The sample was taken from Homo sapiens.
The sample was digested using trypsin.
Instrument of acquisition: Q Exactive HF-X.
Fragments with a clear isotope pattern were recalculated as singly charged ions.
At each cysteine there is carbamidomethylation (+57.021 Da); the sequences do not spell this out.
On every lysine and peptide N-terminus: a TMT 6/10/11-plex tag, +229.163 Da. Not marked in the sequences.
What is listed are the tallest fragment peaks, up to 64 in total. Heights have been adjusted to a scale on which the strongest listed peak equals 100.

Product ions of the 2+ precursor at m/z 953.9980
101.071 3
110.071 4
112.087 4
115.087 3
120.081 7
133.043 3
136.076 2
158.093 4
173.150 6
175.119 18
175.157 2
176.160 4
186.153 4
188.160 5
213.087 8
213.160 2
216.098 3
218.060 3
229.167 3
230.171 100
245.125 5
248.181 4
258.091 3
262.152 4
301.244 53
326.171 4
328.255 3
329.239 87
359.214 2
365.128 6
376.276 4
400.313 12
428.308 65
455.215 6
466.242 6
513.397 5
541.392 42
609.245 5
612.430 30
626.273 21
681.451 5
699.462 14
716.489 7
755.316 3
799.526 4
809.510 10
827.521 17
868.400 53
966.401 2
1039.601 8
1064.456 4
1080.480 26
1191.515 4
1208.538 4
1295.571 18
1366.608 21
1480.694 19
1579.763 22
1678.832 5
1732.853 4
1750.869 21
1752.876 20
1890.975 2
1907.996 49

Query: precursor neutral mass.
A neutral mass of 1905.981 Da follows from (m/z − 1.00728) × 2.

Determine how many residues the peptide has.
Residue count: 15.

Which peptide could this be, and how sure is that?
#1 VVLASQPDLECGFSR | 99%

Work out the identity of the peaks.
101.071 (immonium Q); 112.087 (immonium R-NH3); 120.081 (immonium F); 133.043 (immonium C(cam)); 158.093 (y1-NH3); 175.119 (y1); 213.087 (internal PD); 213.160 (internal VL); 216.098 (internal SQ); 218.060 (internal CG); 230.171 (intact tag); 245.125 (y2-NH3); 262.152 (y2); 301.244 (a1); 326.171 (internal PDL); 329.239 (b1); 365.128 (internal CGF); 400.313 (a2); 428.308 (b2); 455.215 (internal PDLE); 466.242 (y4); 513.397 (a3); 541.392 (b3); 609.245 (y5-NH3); 612.430 (b4); 626.273 (y5); 681.451 (b5-H2O); 699.462 (b5); 755.316 (y6); 799.526 (a6); 809.510 (b6-H2O); 827.521 (b6); 868.400 (y7); 966.401 (y8-NH3); 1039.601 (b8); 1080.480 (y9); 1191.515 (y10-NH3); 1208.538 (y10); 1295.571 (y11); 1366.608 (y12)